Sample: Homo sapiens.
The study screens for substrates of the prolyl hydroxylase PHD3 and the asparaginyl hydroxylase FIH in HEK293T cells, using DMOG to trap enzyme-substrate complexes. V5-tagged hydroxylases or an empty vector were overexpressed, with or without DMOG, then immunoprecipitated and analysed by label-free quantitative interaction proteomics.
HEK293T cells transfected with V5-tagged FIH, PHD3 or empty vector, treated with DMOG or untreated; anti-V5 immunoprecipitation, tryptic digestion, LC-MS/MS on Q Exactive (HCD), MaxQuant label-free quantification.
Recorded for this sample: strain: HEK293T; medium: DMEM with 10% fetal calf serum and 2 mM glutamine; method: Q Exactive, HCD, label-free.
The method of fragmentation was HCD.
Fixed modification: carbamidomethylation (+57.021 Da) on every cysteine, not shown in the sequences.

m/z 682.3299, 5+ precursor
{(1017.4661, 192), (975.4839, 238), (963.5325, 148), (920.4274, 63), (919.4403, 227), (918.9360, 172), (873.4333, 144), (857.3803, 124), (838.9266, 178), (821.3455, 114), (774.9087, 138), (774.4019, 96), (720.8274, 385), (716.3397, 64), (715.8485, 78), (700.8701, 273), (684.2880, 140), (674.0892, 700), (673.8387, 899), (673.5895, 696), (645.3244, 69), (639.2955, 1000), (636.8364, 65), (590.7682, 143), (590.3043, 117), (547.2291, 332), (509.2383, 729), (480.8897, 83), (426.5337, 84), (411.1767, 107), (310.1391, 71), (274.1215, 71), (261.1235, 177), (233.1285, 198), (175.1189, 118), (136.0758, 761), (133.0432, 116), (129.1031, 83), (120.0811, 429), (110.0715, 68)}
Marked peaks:
immonium H	110.07
immonium F	120.08
immonium C(cam)	133.04
immonium Y	136.08
y1	175.12
int(YP-28)	233.13
int(YP)	261.12
y4^2+	274.12
int(PPD)	310.14
y6^2+	411.18
y10^3+	426.53
y11^3+	480.89
y8^2+	509.24
y4	547.23
y9^2+	590.77
b10-18^2+	636.84
y10^2+	639.30
y5	684.29
y11^2+	720.83
b12-18^2+	774.40
b12-18^2+ isotope	774.91
y6	821.35
y13^2+	857.38
b14-18^2+	918.94
b14-18^2+ isotope	919.44
b7-18	963.53
y8	1017.47
Proposed peptide: YKRCILFPPDQFECLYPYPVHHPCDR (0.90)
Modifications: only the fixed ones
Elemental formula: C156H223N41O40S3
Theoretical neutral mass: 3406.5838 Da
Matched intensity: 64%
Bond coverage: 9 of 25
From protein: Hypoxia-inducible factor 1-alpha inhibitor (HIF1AN, Q9NWT6)